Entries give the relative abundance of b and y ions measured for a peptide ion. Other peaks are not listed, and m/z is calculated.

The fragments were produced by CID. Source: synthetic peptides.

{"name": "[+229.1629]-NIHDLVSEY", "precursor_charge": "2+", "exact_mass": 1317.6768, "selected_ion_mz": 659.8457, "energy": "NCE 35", "ms2": [[311.124, 3, "y_2"], [344.213, 3, "b_1"], [355.195, 48, "b_4++"], [398.156, 35, "y_3"], [411.737, 100, "b_5++"], [457.297, 7, "b_2"], [461.271, 88, "b_6++"], [497.224, 10, "y_4"], [504.787, 45, "b_7++"], [569.309, 98, "b_8++"], [594.356, 18, "b_3"], [610.308, 7, "y_5"], [709.383, 20, "b_4"], [725.335, 2, "y_6"], [822.467, 28, "b_5"], [862.394, 3, "y_7"], [921.536, 75, "b_6"], [1008.568, 8, "b_7"]]}

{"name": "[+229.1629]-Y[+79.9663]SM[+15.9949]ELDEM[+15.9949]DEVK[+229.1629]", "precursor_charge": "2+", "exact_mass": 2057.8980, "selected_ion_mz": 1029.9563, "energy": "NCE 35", "ms2": [[376.276, 18, "y_1"], [473.200, 4, "b_1"], [475.344, 12, "y_2"], [560.232, 3, "b_2"], [604.387, 47, "y_3"], [707.267, 3, "b_3"], [719.414, 7, "y_4"], [836.310, 9, "b_4"], [866.449, 7, "y_5"], [949.394, 100, "b_5"], [995.492, 40, "y_6"], [1064.421, 43, "b_6"], [1110.519, 10, "y_7"], [1193.464, 7, "b_7"], [1223.603, 8, "y_8"], [1340.499, 3, "b_8"], [1352.645, 3, "y_9"], [1455.526, 25, "b_9"], [1584.568, 5, "b_10"], [1586.713, 4, "y_11"], [1683.637, 10, "b_11"]]}

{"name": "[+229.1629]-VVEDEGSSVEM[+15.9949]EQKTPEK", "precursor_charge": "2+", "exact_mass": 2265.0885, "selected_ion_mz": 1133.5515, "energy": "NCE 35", "ms2": [[329.239, 7, "b_1"], [373.208, 1, "y_3"], [428.307, 14, "b_2"], [557.350, 26, "b_3"], [602.351, 37, "y_5"], [672.377, 100, "b_4"], [730.409, 21, "y_6"], [733.346, 2, "y_13++"], [797.867, 1, "y_14++"], [801.419, 39, "b_5"], [855.380, 1, "y_15++"], [858.441, 15, "b_6"], [859.452, 21, "y_7"], [896.927, 2, "b_14++"], [919.902, 3, "y_16++"], [945.473, 20, "b_7"], [947.451, 2, "b_15++"], [969.436, 2, "y_17++"], [1006.487, 18, "y_8"], [1032.505, 18, "b_8"], [1060.499, 6, "b_17++"], [1234.598, 6, "y_10"], [1260.616, 32, "b_10"], [1321.630, 13, "y_11"], [1407.651, 10, "b_11"], [1408.662, 8, "y_12"], [1465.684, 26, "y_13"], [1536.694, 14, "b_12"], [1594.726, 31, "y_14"], [1664.752, 17, "b_13"], [1709.753, 7, "y_15"], [1838.796, 7, "y_16"], [1937.865, 5, "y_17"]]}

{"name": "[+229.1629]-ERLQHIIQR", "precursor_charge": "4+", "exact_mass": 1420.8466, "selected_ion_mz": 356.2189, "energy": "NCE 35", "ms2": [[175.119, 3, "y_1"], [208.634, 2, "y_3++"], [258.161, 1, "b_2++"], [265.176, 5, "y_4++"], [265.493, 2, "y_6+++"], [298.510, 6, "b_5+++"], [303.178, 24, "y_2"], [333.706, 2, "y_5++"], [336.205, 3, "b_6+++"], [373.899, 1, "b_7+++"], [378.732, 8, "b_4++"], [416.262, 32, "y_3"], [447.261, 100, "b_5++"], [454.277, 1, "y_7++"], [503.803, 15, "b_6++"], [529.346, 4, "y_4"], [560.345, 1, "b_7++"]]}

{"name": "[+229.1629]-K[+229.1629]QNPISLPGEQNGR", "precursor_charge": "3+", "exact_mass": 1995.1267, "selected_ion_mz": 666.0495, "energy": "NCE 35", "ms2": [[358.247, 9, "b_2++"], [379.183, 18, "y_7++"], [415.268, 73, "b_3++"], [463.795, 27, "b_4++"], [474.242, 14, "y_4"], [520.337, 55, "b_5++"], [563.853, 73, "b_6++"], [587.428, 5, "b_1"], [620.395, 64, "b_7++"], [757.359, 100, "y_7"], [761.953, 23, "b_10++"], [829.530, 9, "b_3"], [870.443, 14, "y_8"], [911.515, 9, "b_13++"], [957.475, 55, "y_9"], [1167.612, 18, "y_11"], [1239.782, 5, "b_7"]]}

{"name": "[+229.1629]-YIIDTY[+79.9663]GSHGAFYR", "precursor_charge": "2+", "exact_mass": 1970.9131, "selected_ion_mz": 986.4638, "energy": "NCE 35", "ms2": [[338.182, 4, "y_2"], [393.234, 31, "b_1"], [447.714, 6, "y_8++"], [485.251, 10, "y_3"], [506.318, 41, "b_2"], [556.288, 7, "y_4"], [569.229, 1, "y_9++"], [613.309, 18, "y_5"], [619.402, 36, "b_3"], [677.267, 2, "y_11++"], [680.313, 5, "b_9++"], [708.824, 4, "b_10++"], [733.809, 8, "y_12++"], [734.429, 100, "b_4"], [744.342, 6, "b_11++"], [750.368, 17, "y_6"], [790.351, 4, "y_13++"], [817.876, 11, "b_12++"], [835.476, 12, "b_5"], [837.400, 9, "y_7"], [894.422, 16, "y_8"], [899.408, 18, "b_13++"], [1078.506, 6, "b_6"], [1135.527, 5, "b_7"], [1137.451, 10, "y_9"], [1222.559, 3, "b_8"], [1238.499, 75, "y_10"], [1353.526, 39, "y_11"], [1359.618, 4, "b_9"], [1416.640, 4, "b_10"], [1466.610, 32, "y_12"], [1487.677, 6, "b_11"], [1579.694, 17, "y_13"], [1634.745, 3, "b_12"], [1797.809, 6, "b_13"]]}

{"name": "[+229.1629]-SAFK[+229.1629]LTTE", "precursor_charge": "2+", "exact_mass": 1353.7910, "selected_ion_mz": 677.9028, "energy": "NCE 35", "ms2": [[249.108, 2, "y_2"], [317.202, 17, "b_1"], [350.156, 1, "y_3"], [388.239, 16, "b_2"], [446.786, 54, "b_4++"], [503.328, 65, "b_5++"], [535.308, 16, "b_3"], [553.852, 100, "b_6++"], [604.376, 58, "b_7++"], [820.498, 20, "y_5"], [892.566, 8, "b_4"], [967.566, 21, "y_6"], [1005.650, 6, "b_5"], [1038.603, 24, "y_7"], [1106.697, 3, "b_6"]]}

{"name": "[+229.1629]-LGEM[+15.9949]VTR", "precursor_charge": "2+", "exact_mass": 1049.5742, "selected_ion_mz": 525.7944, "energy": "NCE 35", "ms2": [[175.119, 61, "y_1"], [276.167, 11, "y_2"], [326.160, 5, "y_5++"], [343.254, 62, "b_1"], [354.671, 3, "y_6++"], [375.235, 13, "y_3"], [400.276, 21, "b_2"], [529.318, 100, "b_3"], [651.313, 5, "y_5"], [676.354, 41, "b_4"], [708.334, 56, "y_6"], [775.422, 71, "b_5"], [876.470, 61, "b_6"]]}

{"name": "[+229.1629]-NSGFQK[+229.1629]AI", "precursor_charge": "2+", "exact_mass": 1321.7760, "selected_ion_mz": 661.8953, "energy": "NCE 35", "ms2": [[344.213, 23, "b_1"], [344.731, 2, "y_4++"], [431.245, 13, "b_2"], [446.776, 1, "y_6++"], [488.267, 10, "b_3"], [560.397, 100, "y_3"], [596.348, 87, "b_7++"], [635.335, 17, "b_4"], [688.456, 14, "y_4"], [763.394, 20, "b_5"], [835.524, 9, "y_5"], [892.545, 28, "y_6"], [979.577, 33, "y_7"]]}